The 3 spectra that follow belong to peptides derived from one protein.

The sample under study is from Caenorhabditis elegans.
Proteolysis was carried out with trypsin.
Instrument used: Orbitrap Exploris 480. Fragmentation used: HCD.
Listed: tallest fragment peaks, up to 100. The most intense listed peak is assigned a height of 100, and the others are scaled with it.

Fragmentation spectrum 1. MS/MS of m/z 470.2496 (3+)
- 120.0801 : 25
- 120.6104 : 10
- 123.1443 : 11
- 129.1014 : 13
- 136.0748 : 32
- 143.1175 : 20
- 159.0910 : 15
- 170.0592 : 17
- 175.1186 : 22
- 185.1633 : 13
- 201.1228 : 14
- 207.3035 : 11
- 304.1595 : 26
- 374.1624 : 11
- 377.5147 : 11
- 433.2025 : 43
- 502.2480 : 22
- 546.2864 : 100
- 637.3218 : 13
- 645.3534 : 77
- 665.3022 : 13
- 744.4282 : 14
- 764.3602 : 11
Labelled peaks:
mz,ion
175.12,y(1) +R
304.16,y(2) +E
433.20,y(3) +E
546.29,y(4) +L
645.35,y(5) +V
744.43,y(6) +V
502.25,b(5)
136.07,immonium Y
Likeliest peptide: TTGIEYVVLEER
Estimated confidence: firm

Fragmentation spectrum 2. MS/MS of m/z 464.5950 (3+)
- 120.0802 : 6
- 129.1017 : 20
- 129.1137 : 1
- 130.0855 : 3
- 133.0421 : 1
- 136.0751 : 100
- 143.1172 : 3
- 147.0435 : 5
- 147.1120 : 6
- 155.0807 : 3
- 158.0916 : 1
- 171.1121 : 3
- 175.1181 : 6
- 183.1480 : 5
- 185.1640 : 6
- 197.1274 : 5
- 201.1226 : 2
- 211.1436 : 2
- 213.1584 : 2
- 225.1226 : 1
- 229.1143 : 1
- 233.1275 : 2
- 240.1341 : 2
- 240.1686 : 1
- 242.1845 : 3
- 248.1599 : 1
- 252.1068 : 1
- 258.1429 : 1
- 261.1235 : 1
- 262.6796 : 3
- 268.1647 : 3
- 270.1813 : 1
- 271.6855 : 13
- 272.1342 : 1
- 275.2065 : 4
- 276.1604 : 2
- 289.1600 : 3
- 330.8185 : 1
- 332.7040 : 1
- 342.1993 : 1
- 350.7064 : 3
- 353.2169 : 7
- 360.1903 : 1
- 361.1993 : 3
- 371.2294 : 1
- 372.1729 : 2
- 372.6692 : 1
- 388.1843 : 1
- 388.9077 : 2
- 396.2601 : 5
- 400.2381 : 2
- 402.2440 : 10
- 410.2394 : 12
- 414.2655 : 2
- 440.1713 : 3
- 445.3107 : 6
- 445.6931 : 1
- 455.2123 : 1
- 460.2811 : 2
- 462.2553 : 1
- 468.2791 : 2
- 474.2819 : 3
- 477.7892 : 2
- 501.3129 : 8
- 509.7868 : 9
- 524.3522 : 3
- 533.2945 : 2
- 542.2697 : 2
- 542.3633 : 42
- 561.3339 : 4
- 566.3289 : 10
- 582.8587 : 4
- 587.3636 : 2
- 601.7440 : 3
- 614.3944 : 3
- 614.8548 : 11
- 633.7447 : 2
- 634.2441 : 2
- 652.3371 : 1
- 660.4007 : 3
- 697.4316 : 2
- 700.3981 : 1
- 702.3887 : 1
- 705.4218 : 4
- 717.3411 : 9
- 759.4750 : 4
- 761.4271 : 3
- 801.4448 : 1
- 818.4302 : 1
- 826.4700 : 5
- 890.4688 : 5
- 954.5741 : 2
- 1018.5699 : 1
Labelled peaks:
mz,ion
175.12,y(1) +R
289.16,y(2) +N
402.24,y(3) +I
501.31,y(4) +V
614.39,y(5) +I
761.43,y(6) +M[Oxidation]
890.47,y(7) +E
1018.57,y(8) +K
509.79,y(8) 2+
566.33,y(9) 2+ +L
614.85,y(10) 2+ +P
410.24,y(10) 3+
261.12,b(2) +YP
158.09,y(1)-NH3
272.13,y(2)-NH3
697.43,y(6)-CH4SO
826.47,y(7)-CH4SO
954.57,y(8)-CH4SO
477.79,y(8)-CH4SO 2+
582.86,y(10)-CH4SO 2+
233.13,a(2)
353.22,internal LKE-H2O
360.19,internal M[Oxidation]IV
371.23,internal LKE
468.28,internal PLKE
129.11,immonium R
136.08,immonium Y
Likeliest peptide: YPLKEM[Oxidation]IVINR
Estimated confidence: firm

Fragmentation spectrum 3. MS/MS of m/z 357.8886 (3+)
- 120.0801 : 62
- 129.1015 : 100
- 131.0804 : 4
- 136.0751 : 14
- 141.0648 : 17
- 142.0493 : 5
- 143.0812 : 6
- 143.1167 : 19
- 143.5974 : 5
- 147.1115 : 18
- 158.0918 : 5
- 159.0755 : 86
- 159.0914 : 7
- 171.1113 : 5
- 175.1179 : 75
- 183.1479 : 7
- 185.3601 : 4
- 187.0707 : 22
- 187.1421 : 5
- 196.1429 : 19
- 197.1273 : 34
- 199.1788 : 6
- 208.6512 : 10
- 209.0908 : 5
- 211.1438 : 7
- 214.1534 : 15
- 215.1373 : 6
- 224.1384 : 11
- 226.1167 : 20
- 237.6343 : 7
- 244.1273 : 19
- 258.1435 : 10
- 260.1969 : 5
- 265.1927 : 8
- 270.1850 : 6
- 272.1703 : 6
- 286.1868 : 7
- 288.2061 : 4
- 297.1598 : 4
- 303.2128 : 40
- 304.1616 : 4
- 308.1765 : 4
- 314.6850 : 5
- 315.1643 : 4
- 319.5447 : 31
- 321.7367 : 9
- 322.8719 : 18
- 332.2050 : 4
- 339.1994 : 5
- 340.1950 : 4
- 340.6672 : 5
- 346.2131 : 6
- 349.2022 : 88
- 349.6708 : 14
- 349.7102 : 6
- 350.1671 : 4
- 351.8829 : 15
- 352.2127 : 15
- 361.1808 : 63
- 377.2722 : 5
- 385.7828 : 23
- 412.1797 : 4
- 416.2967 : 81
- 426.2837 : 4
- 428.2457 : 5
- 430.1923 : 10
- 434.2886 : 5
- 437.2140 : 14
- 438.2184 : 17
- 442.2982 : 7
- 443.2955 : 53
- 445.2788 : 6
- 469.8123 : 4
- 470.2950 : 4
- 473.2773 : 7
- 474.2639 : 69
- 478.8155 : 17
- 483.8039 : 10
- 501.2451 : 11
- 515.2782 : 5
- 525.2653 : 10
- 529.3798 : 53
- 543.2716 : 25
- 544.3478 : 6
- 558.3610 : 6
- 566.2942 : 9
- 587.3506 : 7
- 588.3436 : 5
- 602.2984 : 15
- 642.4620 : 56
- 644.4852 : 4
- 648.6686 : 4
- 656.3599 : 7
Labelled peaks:
mz,ion
175.12,y(1) +R
303.21,y(2) +K
416.30,y(3) +I
208.65,y(3) 2+
529.38,y(4) +I
265.19,y(4) 2+
642.46,y(5) +L
321.74,y(5) 2+
385.78,y(6) 2+ +K
443.30,y(7) 2+ +D
478.82,y(8) 2+ +A
319.54,y(8) 3+
187.07,b(2) +DA
430.19,b(4) +DK
543.27,b(5) +L
656.36,b(6) +I
158.09,y(1)-NH3
286.19,y(2)-NH3
143.60,y(2)-NH3 2+
377.27,y(6)-NH3 2+
434.29,y(7)-H2O 2+
469.81,y(8)-H2O 2+
412.18,b(4)-H2O
525.27,b(5)-H2O
159.08,a(2)
515.28,a(5)
351.88,precursor-H2O 3+
352.21,precursor-NH3 3+
244.13,internal DK
315.16,internal ADK
428.25,internal ADKL
470.30,internal DKLI
Likeliest peptide: DADKLIIKR
Estimated confidence: firm

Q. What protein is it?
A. Isoleucine--tRNA ligase, cytoplasmic (iars-1, Q21926).

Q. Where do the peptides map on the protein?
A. TTGIEYVVLEER (253-264), DADKLIIKR (373-381), YPLKEMIVINR (838-848).

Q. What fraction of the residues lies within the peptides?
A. In residues: 32 of 1141, or 3%.